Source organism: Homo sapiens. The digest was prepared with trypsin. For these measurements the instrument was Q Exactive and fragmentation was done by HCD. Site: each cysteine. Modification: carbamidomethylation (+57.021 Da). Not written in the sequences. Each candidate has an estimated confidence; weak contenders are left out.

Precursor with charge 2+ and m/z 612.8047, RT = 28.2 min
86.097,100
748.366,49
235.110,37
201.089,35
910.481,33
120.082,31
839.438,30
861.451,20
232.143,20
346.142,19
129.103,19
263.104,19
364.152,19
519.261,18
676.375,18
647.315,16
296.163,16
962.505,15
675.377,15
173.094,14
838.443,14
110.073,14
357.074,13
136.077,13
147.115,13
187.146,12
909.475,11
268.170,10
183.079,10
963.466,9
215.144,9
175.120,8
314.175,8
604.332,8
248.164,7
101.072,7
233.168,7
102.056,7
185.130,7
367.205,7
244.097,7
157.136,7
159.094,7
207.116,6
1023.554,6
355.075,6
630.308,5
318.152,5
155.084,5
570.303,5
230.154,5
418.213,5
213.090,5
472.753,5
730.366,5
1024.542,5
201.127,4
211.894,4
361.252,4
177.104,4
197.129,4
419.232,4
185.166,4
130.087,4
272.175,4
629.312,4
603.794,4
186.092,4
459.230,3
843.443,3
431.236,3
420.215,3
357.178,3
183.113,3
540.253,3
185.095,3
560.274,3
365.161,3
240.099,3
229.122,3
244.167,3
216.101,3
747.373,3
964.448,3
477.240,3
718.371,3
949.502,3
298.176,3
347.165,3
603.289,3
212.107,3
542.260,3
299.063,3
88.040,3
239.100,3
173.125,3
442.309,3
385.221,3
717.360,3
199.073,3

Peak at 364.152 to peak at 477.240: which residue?
With a residue mass of 113.084, leucine or isoleucine (L/I) matches the gap of 113.088.

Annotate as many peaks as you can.
86.097 is immonium L/I, 88.040 is a1, 101.072 is immonium Q, 120.082 is immonium F, 155.084 is internal-TA-H2O, 173.094 is internal-TA, 175.120 is y1, 232.143 is y2, 235.110 is a2, 244.097 is internal-ADG, 263.104 is b2, 346.142 is b3-H2O, 347.165 is y3, 364.152 is b3, 418.213 is y4, 431.236 is y8^2+, 459.230 is b4-H2O, 472.753 is y9-H2O^2+, 477.240 is b4, 519.261 is y5, 560.274 is b5-H2O, 603.794 is p-H2O^2+, 629.312 is y6-H2O, 647.315 is y6, 730.366 is y7-H2O, 748.366 is y7, 843.443 is y8-H2O, 861.451 is y8, 962.505 is y9

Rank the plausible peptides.
DFTLTQTADGR
Probability correct: 99%

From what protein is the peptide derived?
DNA-dependent protein kinase catalytic subunit (PRKDC, P78527), residues 2643 to 2653.

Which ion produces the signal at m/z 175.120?
What appears at m/z 175.120 is y1, namely the last residue (R), charge 1+.

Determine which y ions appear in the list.
y1, y2, y3, y4, y5, y6, y7, y8 and y9.